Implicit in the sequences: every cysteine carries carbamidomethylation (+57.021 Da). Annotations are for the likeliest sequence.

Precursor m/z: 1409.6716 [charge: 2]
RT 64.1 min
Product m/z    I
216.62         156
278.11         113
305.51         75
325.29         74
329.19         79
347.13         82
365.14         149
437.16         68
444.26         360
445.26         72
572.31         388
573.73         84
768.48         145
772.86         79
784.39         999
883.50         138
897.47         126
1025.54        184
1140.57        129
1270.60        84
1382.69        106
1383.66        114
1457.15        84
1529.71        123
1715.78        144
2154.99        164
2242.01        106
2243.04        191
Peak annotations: 444.26 -> y4+, 572.31 -> y5+, 784.39 -> y7+, 897.47 -> y8+, 1025.54 -> y9+, 1140.57 -> y10+, 1382.69 -> y12+, 1529.71 -> y13+, 1715.78 -> y14+, 2154.99 -> y18+, 2242.01 -> y19+, 278.11 -> b2+, 365.14 -> b3+, 329.19 -> y3-H2O+, 347.13 -> b3-H2O+
Interpretation: YNSIVSPDNLWM(ox)LEDQLPDQPTAR, probability 0.99
Chemical formula: C123H188N32O42S
Error: +0.2 ppm
Share of listed intensity explained: 70%
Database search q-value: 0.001
Protein match: VWFD domain-containing protein (CAUS1442_LOCUS2812, A0A7R9WQ56)
Position in protein: 631-654
Protein's organism: Craspedostauros australis
Measured neutral mass: 2817.329 Da

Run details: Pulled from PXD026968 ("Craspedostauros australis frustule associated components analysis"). The analysed material came from Craspedostauros australis. The peptides come from proteins digested with trypsin. Instrument used: Q Exactive HF.